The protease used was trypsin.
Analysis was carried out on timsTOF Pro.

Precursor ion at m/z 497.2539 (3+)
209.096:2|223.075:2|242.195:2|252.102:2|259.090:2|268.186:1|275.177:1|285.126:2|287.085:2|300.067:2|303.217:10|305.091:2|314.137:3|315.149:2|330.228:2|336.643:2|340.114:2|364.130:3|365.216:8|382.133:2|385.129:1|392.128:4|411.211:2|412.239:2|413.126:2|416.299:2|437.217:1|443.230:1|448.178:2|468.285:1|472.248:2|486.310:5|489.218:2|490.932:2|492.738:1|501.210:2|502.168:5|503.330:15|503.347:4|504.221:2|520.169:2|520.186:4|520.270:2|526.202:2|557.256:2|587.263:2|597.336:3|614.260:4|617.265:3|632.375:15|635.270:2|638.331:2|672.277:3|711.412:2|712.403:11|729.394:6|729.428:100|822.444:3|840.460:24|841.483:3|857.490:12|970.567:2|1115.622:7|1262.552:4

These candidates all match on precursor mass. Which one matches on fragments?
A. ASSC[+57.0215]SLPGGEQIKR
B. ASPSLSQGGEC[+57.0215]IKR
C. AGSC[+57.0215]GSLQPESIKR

Choose C, AGSC[+57.0215]GSLQPESIKR. Matching b and y ions: 2 for A, 2 for B and 9 for C.

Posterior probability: 99%
Peak assignments: y2 = 303.22 | int(GSC[+57.0215]) = 305.09 | int(PES) = 314.14 | y6^2 = 365.22 | y3 = 416.30 | y4-NH3 = 486.31 | b6-H2O = 502.17 | y4 = 503.33 | b6 = 520.19 | y5 = 632.38 | y6-H2O = 711.41 | y6-NH3 = 712.40 | y6 = 729.43 | y7-NH3 = 840.46 | y7 = 857.49 | y8 = 970.57